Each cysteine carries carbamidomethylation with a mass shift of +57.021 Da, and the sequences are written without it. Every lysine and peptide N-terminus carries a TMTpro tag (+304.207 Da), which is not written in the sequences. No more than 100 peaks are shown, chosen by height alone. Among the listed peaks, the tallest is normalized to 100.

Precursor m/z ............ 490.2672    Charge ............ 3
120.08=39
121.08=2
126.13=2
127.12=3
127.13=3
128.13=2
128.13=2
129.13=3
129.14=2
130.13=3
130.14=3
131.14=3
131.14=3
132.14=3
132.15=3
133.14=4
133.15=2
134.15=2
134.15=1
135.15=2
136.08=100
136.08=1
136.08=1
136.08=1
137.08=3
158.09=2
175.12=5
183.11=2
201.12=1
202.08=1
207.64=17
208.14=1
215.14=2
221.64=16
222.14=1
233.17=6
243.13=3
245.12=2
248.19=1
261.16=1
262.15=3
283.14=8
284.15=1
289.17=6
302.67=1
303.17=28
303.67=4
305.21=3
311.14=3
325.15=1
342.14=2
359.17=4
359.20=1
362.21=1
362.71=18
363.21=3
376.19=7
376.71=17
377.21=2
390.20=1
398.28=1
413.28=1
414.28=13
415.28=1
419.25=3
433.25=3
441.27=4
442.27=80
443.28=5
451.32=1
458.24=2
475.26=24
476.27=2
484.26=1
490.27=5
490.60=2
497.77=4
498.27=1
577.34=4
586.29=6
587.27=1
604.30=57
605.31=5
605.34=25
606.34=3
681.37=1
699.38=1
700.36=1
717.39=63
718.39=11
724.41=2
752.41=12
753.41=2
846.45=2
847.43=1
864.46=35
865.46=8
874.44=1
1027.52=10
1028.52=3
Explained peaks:
120.08: imm F
121.08: imm F+i
126.13: tag reporter
127.12: tag reporter
127.13: tag reporter
128.13: tag reporter
128.13: tag reporter
129.13: tag reporter
129.14: tag reporter
130.13: tag reporter
130.14: tag reporter
131.14: tag reporter
131.14: tag reporter
132.14: tag reporter
132.15: tag reporter
133.14: tag reporter
133.15: tag reporter
134.15: tag reporter
134.15: tag reporter
135.15: tag reporter
136.08: imm Y
158.09: y1-NH3
175.12: y1
202.08: int(NS)
215.14: int(IE-CO)
221.64: b1^2
222.14: b1^2+i
233.17: int(FI-CO)
243.13: int(IE)
245.12: y2-NH3
261.16: int(FI)
262.15: y2
283.14: int(YF-CO)
284.15: int(YF-CO)+i
303.17: b2^2
303.67: b2^2+i
305.21: intact tag
311.14: int(YF)
359.17: y3-NH3
359.20: y6^2
376.19: y3
376.71: b3^2
377.21: b3^2+i
390.20: int(FIE)
414.28: a1
415.28: a1+i
433.25: b4^2
442.27: b1
443.28: b1+i
458.24: y4-NH3
475.26: y4
476.27: y4+i
484.26: parent-H2O^3
490.27: parent^3
490.60: parent^3+i
497.77: b5^2
498.27: b5^2+i
577.34: a2
586.29: y5-H2O
587.27: y5-NH3
604.30: y5
605.31: y5+i
605.34: b2
606.34: b2+i
699.38: y6-H2O
700.36: y6-NH3
717.39: y6
718.39: y6+i
724.41: a3
752.41: b3
753.41: b3+i
846.45: y7-H2O
847.43: y7-NH3
864.46: y7
865.46: y7+i
1027.52: y8
1028.52: y8+i
Top candidate: HYFIEVNSR
Match confidence: 99%
Formula: C61[13C]7H102N16[15N]2O18; Precursor error: +0.2 ppm; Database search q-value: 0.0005; Neutral mass: 1467.780 Da

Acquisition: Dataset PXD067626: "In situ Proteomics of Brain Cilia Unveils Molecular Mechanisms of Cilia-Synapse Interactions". The sample comes from Mus musculus. The sample: extract: streptavidin-enriched biotinylated proteins; fraction: fraction 8. Protein cleavage by trypsin. The data were collected using HCD fragmentation.